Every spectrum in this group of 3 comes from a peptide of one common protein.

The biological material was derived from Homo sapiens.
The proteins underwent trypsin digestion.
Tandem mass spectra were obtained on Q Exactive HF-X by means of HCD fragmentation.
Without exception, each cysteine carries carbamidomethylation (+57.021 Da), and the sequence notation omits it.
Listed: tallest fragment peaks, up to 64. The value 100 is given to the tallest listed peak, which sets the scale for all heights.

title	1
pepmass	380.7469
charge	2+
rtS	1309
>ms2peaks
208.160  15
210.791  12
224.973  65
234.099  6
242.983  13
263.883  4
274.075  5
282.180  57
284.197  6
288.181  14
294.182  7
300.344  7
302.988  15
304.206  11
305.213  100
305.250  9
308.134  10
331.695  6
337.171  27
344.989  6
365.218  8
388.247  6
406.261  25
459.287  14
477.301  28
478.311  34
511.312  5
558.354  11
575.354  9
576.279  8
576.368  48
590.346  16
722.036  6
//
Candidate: ALVATPGK(+4.03) (prob. 0.99)
Fragment annotation:
mz,ion
305.213,y3
576.368,y6
477.301,y5
406.261,y4
208.160,y2
459.287,y5-H2O
558.354,y6-H2O
284.197,b3
388.247,y4-H2O

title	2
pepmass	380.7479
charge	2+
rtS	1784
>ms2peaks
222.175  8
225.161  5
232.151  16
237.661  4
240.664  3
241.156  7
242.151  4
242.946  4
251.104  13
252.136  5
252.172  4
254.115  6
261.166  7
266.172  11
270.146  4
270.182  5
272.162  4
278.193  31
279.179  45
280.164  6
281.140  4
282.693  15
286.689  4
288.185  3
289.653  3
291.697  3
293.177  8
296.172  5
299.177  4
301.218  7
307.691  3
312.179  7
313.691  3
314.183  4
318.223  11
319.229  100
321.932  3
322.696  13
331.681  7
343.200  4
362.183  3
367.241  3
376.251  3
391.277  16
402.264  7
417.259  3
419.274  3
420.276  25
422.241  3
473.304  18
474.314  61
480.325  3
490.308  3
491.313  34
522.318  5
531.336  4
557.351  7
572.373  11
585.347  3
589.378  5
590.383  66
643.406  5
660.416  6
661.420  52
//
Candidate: VAVATPAK(+4.03) (prob. 0.99)
Fragment annotation:
mz,ion
319.229,y3
590.383,y6
661.420,y7
491.313,y5
420.276,y4
473.304,y5-H2O
572.373,y6-H2O
222.175,y2
301.218,y3-H2O
402.264,y4-H2O
252.136,internal ATP-H2O
270.182,b3
643.406,y7-H2O
252.172,b3-H2O
343.200,internal AVAT
272.162,internal VAT
270.146,internal ATP
242.151,internal AVA
286.689,y6-H2O++

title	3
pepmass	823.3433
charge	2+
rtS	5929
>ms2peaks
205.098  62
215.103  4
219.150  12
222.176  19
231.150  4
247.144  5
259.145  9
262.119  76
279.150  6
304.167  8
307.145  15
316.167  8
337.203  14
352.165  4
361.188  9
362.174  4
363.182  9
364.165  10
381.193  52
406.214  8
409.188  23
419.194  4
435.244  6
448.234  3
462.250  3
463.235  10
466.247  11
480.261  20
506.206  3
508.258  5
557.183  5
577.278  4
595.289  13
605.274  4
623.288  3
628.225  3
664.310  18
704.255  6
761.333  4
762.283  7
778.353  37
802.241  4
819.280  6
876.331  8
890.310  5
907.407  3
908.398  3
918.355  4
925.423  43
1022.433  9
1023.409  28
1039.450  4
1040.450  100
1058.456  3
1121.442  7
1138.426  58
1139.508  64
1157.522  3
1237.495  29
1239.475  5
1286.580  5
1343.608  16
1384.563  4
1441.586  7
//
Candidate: GFGFVDFNS(+79.97)EEDAK(+4.03) (prob. 0.99)
Fragment annotation:
mz,ion
1040.450,y9-H3PO4
262.119,b3
205.098,b2
1138.426,y9
381.193,a4
925.423,y8-H3PO4
778.353,y7-H3PO4
1237.495,y10
1023.409,y8
409.188,b4
480.261,a5
222.176,y2
664.310,y6-H3PO4
1343.608,y12-H3PO4
337.203,y3
595.289,y5
219.150,internal FV-CO
466.247,y4
876.331,y7
304.167,internal GFV
762.283,y6
1441.586,y12
247.144,internal FV
508.258,b5
1286.580,y11-H3PO4
419.194,internal GFVD
577.278,y5-H2O
362.174,internal FVD
605.274,b6-H2O
215.103,internal VD
352.165,internal FGF
1384.563,y11
623.288,b6
448.234,y4-H2O

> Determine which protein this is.
Nucleolin (NCL, P19338).

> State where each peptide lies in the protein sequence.
VAVATPAK (72-79), ALVATPGK (117-124), GFGFVDFNSEEDAK (611-624).

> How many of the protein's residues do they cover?
Sequence coverage is 4% (30 of 710 residues).